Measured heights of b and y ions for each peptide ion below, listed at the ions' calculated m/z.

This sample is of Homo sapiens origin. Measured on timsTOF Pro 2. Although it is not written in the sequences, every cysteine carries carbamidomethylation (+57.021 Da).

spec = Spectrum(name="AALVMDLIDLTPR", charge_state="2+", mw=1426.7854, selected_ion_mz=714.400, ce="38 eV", data=[(256.1656,100,"b3+"),(272.1717,40,"y2+"),(355.2340,40,"b4+"),(486.3035,47,"y4+"),(601.3014,39,"b6+"),(601.3304,19,"y5+"),(714.3855,32,"b7+"),(714.4145,59,"y6+"),(827.4985,19,"y7+"),(942.4965,4,"b9+"),(942.5255,55,"y8+"),(1073.5659,42,"y9+"),(1172.6344,24,"y10+")])

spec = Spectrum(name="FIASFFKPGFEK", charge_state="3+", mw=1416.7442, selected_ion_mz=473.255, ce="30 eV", data=[(423.2238,34,"y3+"),(480.2453,45,"y4+"),(500.2686,100,"y8++"),(543.7845,53,"y9++"),(577.2980,97,"y5+"),(579.3031,22,"y10++"),(635.8452,7,"y11++"),(705.3930,23,"y6+"),(852.4614,28,"y7+"),(999.5298,26,"y8+"),(1086.5619,40,"y9+")])

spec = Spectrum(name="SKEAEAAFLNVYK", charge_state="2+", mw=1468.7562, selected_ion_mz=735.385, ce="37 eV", data=[(409.2445,50,"y3+"),(416.2140,63,"b4+"),(523.2875,64,"y4+"),(545.2566,100,"b5+"),(616.2937,30,"b6+"),(636.3715,82,"y5+"),(687.3308,85,"b7+"),(783.4399,100,"y6+"),(834.3992,99,"b8+"),(854.4771,65,"y7+"),(925.5142,30,"y8+"),(947.4833,68,"b9+"),(1054.5568,83,"y9+"),(1061.5262,93,"b10+"),(1125.5939,37,"y10+"),(1160.5946,56,"b11+"),(1323.6580,75,"b12+")])

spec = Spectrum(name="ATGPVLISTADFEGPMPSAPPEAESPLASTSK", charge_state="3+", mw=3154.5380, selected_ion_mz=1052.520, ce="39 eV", data=[(493.2617,87,"y5+"),(539.3188,97,"b6+"),(608.8064,69,"y12++"),(652.4028,77,"b7+"),(657.3328,100,"y13++"),(692.8514,54,"y14++"),(703.3985,45,"y7+"),(739.4349,52,"b8+"),(784.8937,83,"y16++"),(790.4305,67,"y8+"),(898.9404,60,"y18++"),(927.4511,61,"y19++"),(991.9724,15,"y20++"),(1158.5387,85,"y23++"),(1173.6150,53,"b12+"),(1252.5785,49,"y25++"),(1302.6576,51,"b13+"),(1309.1205,78,"y26++"),(1313.6583,36,"y13+"),(1365.6626,60,"y27++"),(1568.7803,54,"y16+")])

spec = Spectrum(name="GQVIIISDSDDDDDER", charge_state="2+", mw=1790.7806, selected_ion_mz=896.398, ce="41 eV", data=[(285.1557,100,"b3+"),(398.2398,92,"b4+"),(511.3239,79,"b5+"),(624.4079,62,"b6+"),(711.4399,71,"b7+"),(764.2693,71,"y6+"),(826.4669,50,"b8+"),(879.2963,18,"y7+"),(966.3283,74,"y8+"),(1081.3552,61,"y9+"),(1168.3872,55,"y10+"),(1281.4713,60,"y11+"),(1394.5554,52,"y12+")])

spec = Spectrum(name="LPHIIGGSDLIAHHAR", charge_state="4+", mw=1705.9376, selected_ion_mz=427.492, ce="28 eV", data=[(246.1561,41,"y2+"),(296.1591,58,"y5++"),(348.2030,35,"b3+"),(352.7012,36,"y6++"),(383.2150,40,"y3+"),(409.2432,41,"y7++"),(461.2871,76,"b4+"),(510.2727,32,"y9++"),(520.2739,100,"y4+"),(538.7834,38,"y10++"),(567.2941,50,"y11++"),(591.3110,86,"y5+"),(680.3782,29,"y13++"),(704.3951,35,"y6+"),(748.9077,38,"y14++"),(817.4791,35,"y7+"),(890.4730,26,"b9+"),(932.5061,48,"y8+"),(1019.5381,16,"y9+"),(1133.5811,9,"y11+")])

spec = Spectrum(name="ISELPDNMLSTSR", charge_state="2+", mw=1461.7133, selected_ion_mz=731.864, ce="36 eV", data=[(330.1660,66,"b3+"),(443.2500,61,"b4+"),(450.2307,65,"y4+"),(540.3028,37,"b5+"),(563.3148,43,"y5+"),(694.3552,34,"y6+"),(808.3982,33,"y7+"),(900.4131,25,"b8+"),(923.4251,26,"y8+"),(1020.4778,100,"y9+"),(1133.5619,25,"y10+"),(1349.6366,12,"y12+")])

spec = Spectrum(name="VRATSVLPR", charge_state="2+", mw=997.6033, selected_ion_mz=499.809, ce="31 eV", data=[(272.1717,18,"y2+"),(385.2558,16,"y3+"),(571.3562,13,"y5+"),(672.4039,22,"y6+"),(743.4410,100,"y7+")])

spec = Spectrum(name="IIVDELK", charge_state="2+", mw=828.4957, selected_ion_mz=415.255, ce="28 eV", data=[(260.1969,32,"y2+"),(389.2395,57,"y3+"),(504.2664,30,"y4+"),(570.3134,21,"b5+"),(603.3348,100,"y5+"),(716.4189,70,"y6+")])

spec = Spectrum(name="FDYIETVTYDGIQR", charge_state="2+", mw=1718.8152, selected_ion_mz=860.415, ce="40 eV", data=[(426.1660,78,"b3+"),(473.2831,51,"y4+"),(539.2500,59,"b4+"),(588.3100,60,"y5+"),(668.2926,100,"b5+"),(751.3734,17,"y6+"),(769.3403,70,"b6+"),(852.4210,54,"y7+"),(868.4087,43,"b7+"),(951.4894,55,"y8+"),(969.4564,45,"b8+"),(1052.5371,71,"y9+"),(1181.5797,59,"y10+"),(1294.6638,6,"y11+")])

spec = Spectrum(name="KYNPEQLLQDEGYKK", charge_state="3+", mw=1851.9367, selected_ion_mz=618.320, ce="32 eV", data=[(275.2078,39,"y2+"),(292.1656,48,"b2+"),(316.6556,50,"b5++"),(380.6848,57,"b6++"),(406.2085,25,"b3+"),(437.2269,55,"b7++"),(438.2711,40,"y3+"),(490.7560,15,"y8++"),(493.7689,47,"b8++"),(495.2926,54,"y4+"),(503.2613,39,"b4+"),(547.2980,100,"y9++"),(624.3351,28,"y5+"),(632.3038,27,"b5+"),(724.3750,52,"y12++"),(739.3621,49,"y6+"),(760.3624,74,"b6+"),(781.3965,50,"y13++"),(862.9282,51,"y14++"),(867.4207,25,"y7+"),(873.4465,72,"b7+"),(980.5048,52,"y8+"),(986.5306,29,"b8+"),(1093.5887,20,"y9+")])

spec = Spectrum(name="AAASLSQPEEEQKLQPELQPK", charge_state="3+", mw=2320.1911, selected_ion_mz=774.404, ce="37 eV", data=[(214.1186,48,"b3+"),(301.1506,57,"b4+"),(372.2242,38,"y3+"),(414.2347,100,"b5+"),(485.3082,42,"y4+"),(501.2667,47,"b6+"),(604.8535,52,"y10++"),(629.3253,4,"b7+"),(711.4036,47,"y6+"),(839.4622,41,"y7+"),(846.9438,62,"y14++"),(854.4310,37,"b16++"),(855.4207,38,"b9+"),(952.5462,37,"y8+"),(954.4891,21,"y16++"),(1011.0311,62,"y17++"),(1054.5471,73,"y18++"),(1080.6411,8,"y9+"),(1090.0657,79,"y19++"),(1113.5059,16,"b11+"),(1208.6997,48,"y10+")])

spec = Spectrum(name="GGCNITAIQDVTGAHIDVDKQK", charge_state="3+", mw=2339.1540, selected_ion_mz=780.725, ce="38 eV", data=[(275.0808,100,"b3+"),(389.1238,45,"b4+"),(403.2664,77,"y3+"),(502.2079,75,"b5+"),(603.2555,47,"b6+"),(606.3226,59,"y11++"),(617.3617,31,"y5+"),(655.8568,28,"y12++"),(674.2927,48,"b7+"),(732.3887,66,"y6+"),(777.3995,55,"y14++"),(787.3767,46,"b8+"),(833.9416,69,"y15++"),(869.4601,78,"y16++"),(919.9839,92,"y17++"),(969.4547,48,"b19++"),(976.5260,75,"y18++"),(982.5316,47,"y8+"),(1033.5475,66,"y19++"),(1113.5627,37,"y20++"),(1211.6378,48,"y11+"),(1310.7063,47,"y12+")])

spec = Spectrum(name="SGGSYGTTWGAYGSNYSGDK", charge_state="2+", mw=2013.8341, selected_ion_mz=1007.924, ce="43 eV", data=[(319.1612,59,"y3+"),(406.1932,43,"y4+"),(452.1776,82,"b5+"),(569.2566,37,"y5+"),(610.2467,42,"b7+"),(683.2995,37,"y6+"),(711.2944,100,"b8+"),(770.3315,77,"y7+"),(827.3530,64,"y8+"),(897.3737,83,"b9+"),(954.3952,37,"b10+"),(990.4163,46,"y9+"),(1025.4323,17,"b11+"),(1061.4534,48,"y10+"),(1118.4749,41,"y11+"),(1304.5542,21,"y12+")])